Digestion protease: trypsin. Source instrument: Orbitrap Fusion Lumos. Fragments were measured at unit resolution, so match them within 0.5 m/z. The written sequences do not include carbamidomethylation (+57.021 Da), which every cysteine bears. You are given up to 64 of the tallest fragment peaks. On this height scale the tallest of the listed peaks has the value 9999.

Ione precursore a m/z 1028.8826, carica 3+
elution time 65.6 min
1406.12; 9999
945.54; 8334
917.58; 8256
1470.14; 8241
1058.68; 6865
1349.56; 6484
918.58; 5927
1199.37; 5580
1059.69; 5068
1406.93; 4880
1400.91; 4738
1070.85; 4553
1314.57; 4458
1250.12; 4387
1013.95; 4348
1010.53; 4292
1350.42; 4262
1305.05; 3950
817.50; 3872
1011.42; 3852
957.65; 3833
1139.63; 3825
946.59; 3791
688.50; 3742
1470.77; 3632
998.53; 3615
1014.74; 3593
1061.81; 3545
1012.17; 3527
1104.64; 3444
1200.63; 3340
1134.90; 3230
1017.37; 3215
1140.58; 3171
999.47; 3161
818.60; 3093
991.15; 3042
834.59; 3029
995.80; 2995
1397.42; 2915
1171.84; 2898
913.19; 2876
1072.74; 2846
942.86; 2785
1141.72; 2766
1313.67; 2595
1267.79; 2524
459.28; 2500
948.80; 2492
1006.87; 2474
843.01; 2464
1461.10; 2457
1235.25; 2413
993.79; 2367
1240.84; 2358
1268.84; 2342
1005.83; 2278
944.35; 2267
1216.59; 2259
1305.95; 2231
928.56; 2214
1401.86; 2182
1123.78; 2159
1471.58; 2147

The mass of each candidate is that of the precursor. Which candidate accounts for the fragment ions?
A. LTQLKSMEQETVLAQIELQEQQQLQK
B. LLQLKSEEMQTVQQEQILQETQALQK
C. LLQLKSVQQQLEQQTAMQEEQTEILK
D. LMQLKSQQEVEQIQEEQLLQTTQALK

Choose B, LLQLKSEEMQTVQQEQILQETQALQK.

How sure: secure
Explained peaks:
1406.12: b24++
945.54: y8+
1470.14: b25++
1058.68: y9+
1349.56: b23++
1199.37: b20++
1059.69: y9+ iso1
1400.91: b12+
1070.85: b18++
1250.12: b21++
1013.95: b17++
817.50: y7+
957.65: b16++
946.59: y8+ iso1
688.50: y6+
1200.63: b10+
1134.90: b19++
1171.84: y10+
1072.74: y18++ or b9+
1313.67: b22++
459.28: y4+
948.80: b16-H2O++
843.01: y14++
1240.84: b21-H2O++
928.56: y8-NH3+
1401.86: b12+ iso1